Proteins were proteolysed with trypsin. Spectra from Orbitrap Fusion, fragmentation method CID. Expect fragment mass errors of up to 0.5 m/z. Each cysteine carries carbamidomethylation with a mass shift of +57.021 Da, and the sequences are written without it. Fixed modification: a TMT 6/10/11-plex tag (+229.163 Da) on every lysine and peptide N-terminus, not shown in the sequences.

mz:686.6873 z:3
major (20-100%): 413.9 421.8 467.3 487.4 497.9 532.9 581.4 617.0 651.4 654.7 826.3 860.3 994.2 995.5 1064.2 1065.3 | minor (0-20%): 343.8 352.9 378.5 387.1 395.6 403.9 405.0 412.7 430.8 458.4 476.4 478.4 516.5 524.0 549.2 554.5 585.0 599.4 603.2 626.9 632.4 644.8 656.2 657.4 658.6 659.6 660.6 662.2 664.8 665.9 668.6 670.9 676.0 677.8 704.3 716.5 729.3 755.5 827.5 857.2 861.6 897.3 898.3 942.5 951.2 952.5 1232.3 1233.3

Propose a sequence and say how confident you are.
1. SQASTSCLPAPPAESVAR | almost certain

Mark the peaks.
497.9: y10++ | 554.5: y11++ | 581.4: b9++ | 603.2: b4+ | 617.0: b10++ | 656.2: b11-H2O++ | 668.6: y13-H2O++ | 677.8: y13++ | 704.3: b5+ | 729.3: y7+ | 826.3: y8+ | 827.5: y8+ 13C | 857.2: b15++ | 897.3: y9+ | 898.3: y9+ 13C | 942.5: b17++ | 951.2: b7+ | 994.2: y10+ | 1064.2: b8+ | 1065.3: b8+ 13C | 1232.3: b10+ | 1233.3: b10+ 13C

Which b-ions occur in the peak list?
b4, b5, b7, b8, b9, b10, b15 and b17.

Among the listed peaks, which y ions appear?
y7, y8, y9, y10, y11 and y13.

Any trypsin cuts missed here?
No missed cleavages.